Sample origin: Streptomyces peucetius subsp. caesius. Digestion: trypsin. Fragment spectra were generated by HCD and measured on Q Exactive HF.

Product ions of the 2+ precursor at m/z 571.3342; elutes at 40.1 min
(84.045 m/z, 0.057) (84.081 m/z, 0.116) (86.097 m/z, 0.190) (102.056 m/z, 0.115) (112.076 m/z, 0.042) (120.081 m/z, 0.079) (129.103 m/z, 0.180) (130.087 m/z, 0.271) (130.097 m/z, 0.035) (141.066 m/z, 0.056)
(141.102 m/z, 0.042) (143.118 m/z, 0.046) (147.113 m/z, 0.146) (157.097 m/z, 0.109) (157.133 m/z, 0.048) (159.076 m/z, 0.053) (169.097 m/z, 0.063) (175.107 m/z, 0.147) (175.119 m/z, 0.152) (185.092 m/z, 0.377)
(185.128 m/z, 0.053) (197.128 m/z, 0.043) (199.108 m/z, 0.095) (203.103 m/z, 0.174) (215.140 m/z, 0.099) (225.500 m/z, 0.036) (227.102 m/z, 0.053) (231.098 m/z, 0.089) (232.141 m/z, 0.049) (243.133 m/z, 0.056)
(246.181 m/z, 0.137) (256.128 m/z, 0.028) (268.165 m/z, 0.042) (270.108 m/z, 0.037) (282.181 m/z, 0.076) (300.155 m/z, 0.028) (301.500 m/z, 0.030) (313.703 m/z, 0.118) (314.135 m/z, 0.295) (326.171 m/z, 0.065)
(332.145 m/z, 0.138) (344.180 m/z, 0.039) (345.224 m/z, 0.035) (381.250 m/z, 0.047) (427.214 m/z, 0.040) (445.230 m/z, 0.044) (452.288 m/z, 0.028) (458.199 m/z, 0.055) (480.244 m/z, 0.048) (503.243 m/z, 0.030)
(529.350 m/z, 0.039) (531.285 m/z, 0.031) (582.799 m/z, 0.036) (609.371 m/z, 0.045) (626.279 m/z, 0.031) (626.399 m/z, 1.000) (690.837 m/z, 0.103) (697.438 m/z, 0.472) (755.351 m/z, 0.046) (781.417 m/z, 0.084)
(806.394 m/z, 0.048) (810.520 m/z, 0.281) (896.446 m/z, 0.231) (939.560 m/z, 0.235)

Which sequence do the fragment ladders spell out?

Taking the precursor at m/z 571.3342 with its charge of 2+, we get a neutral mass of 1140.654 Da.

y series, reading in from the C-terminus, initial value water plus a proton (19.018):
y1 175.119: +156.101 = R
y3 345.224: +170.105 = a gap, perhaps A + V, or G + L/I
y5 529.350: +184.126 = a gap, perhaps A + L/I
y6 626.399: +97.049 = P
y7 697.438: +71.039 = A
y8 810.520: +113.082 = L/I
y9 939.560: +129.040 = E
Between the last y ion and the whole peptide (MH+): 202.10 = perhaps T + T

b series, N-terminal residue first, counted from a proton (1.007):
b2 203.103: +202.096 = a gap, perhaps A + M, or T + T
b3 332.145: +129.042 = E
b4 445.230: +113.085 = L/I

The steps fix [gap 202.096]ELAP[gap 184.126][gap 170.105]R, where a mass stands for residues that they leave open. L = Leu or Ile.

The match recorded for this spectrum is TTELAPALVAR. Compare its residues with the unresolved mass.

- TT: calculated 202.095, observed 202.096
- AL: calculated 184.121, observed 184.126
- VA: calculated 170.106, observed 170.105
Peptide mass: 1140.650 Da (calculated).

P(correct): 0.99
Fragment assignments: 84.045 imm(E-H2O); 86.097 imm(L/I); 102.056 imm(E); 141.102 int(AP-CO); 157.133 int(LA-CO); 169.097 int(AP); 175.107 a2; 175.119 y1; 185.092 b2-H2O; 185.128 int(LA); 203.103 b2; 215.140 int(EL-CO); 231.098 int(TE); 243.133 int(EL); 282.181 int(LAP); 313.703 y6 2+; 314.135 b3-H2O; 326.171 int(TEL-H2O); 332.145 b3; 344.180 int(TEL); 345.224 y3; 381.250 int(PALV); 427.214 b4-H2O; 445.230 b4; 452.288 int(PALVA); 529.350 y5; 609.371 y6-NH3; 626.399 y6; 697.438 y7; 810.520 y8; 939.560 y9